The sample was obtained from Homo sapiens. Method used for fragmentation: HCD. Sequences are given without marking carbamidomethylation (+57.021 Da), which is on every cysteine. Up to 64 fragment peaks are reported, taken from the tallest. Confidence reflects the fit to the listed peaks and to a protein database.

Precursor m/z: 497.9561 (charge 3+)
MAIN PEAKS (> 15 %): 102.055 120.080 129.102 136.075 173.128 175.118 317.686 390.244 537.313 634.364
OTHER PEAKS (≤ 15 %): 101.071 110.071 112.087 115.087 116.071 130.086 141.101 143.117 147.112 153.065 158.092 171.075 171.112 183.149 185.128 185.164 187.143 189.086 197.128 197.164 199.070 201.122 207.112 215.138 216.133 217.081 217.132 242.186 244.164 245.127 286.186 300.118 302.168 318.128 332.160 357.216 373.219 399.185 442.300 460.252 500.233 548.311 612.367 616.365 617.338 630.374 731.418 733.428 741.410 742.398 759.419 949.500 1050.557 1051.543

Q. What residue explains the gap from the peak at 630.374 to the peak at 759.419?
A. Gap 129.045: glutamate (E), residue mass 129.043.

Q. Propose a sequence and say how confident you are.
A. KITVTSEVPFSKR
Conf.: confident, 99%

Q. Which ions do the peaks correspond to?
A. y1 (175.118), y3 (390.244), y4 (537.313), y5 (634.364), y5^2 (317.686), y6 (733.428), y8 (949.500), y9 (1050.557), b2 (242.186), b4 (442.300), b6 (630.374), b7 (759.419), y1-NH3 (158.092), y2-NH3 (286.186), y3-NH3 (373.219), y5-NH3 (617.338), b6-H2O (612.367), b7-H2O (741.410), b7-NH3 (742.398), int. TS-H2O (171.075), int. TV-CO (173.128), int. IT-CO (187.143), int. TS (189.086), int. VP (197.128), int. SE-H2O (199.070), int. TV (201.122), int. IT (215.138), int. SK (216.133), int. SE (217.081), int. PF-CO (217.132), int. PF (245.127), int. TSE-H2O (300.118), int. TVT (302.168), int. TSE (318.128), int. PFS (332.160), int. PFSK (460.252), imm. E (102.055), imm. R-NH3 (112.087), imm. F (120.080)